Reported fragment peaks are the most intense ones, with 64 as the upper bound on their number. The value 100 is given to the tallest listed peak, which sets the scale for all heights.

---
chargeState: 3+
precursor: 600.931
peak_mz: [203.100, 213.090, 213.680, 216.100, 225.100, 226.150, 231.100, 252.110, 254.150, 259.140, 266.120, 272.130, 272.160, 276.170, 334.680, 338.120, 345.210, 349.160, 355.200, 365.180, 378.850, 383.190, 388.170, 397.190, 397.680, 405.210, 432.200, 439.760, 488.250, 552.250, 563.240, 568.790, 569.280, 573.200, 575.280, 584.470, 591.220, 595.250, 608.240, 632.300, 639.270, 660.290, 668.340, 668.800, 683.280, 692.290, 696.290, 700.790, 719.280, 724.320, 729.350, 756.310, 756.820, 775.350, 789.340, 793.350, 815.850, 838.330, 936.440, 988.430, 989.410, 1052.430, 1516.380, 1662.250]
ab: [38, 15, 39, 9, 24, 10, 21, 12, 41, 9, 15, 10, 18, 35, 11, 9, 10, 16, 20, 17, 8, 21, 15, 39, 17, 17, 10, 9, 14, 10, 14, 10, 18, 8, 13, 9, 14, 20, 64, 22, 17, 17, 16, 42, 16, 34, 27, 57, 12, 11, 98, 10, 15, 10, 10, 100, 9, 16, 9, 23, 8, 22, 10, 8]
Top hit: GLTEPNHGSDPGSM(+15.99)ETR
Certainty: 0.99
Mods: oxidation on M14; Theoretical neutral mass: 1799.7744 Da; Cleavages seen: 11 of 16; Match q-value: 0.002; Measured neutral mass: 1799.771 Da; Order not shown by the fragments: G1-L2, P5-N6, G8-D10, T16-R17
Ion assignments: 793.350 = y7+, 729.350 = y7-CH4SO+, 608.240 = internal-PNHGSD, 700.790 = y13++, 668.800 = y13-CH4SO++, 254.150 = b3-H2O+, 276.170 = y2+, 692.290 = y13-NH3++, 696.290 = y6+, 988.430 = y10-CH4SO+, 632.300 = y6-CH4SO+, 1052.430 = y10+, 383.190 = b4-H2O+, 595.250 = y11++, 272.160 = b3+, 639.270 = y5+, 405.210 = y3+, 349.160 = internal-PNH, 388.170 = y7-H2O++, 575.280 = y5-CH4SO+, 552.250 = y4+, 775.350 = y7-H2O+, 789.340 = b8-NH3+, 756.310 = y14-H2O++, 815.850 = y15++, 259.140 = y2-NH3+

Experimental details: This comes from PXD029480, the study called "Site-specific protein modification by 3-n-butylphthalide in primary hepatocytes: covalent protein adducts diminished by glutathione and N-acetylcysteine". The sample was prepared from Rattus norvegicus. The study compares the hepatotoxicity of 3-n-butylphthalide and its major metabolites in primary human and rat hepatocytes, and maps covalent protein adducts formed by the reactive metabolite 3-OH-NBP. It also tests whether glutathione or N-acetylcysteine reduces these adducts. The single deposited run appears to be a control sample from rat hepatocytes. Digestion protease: trypsin. Instrument of acquisition: Q Exactive HF-X.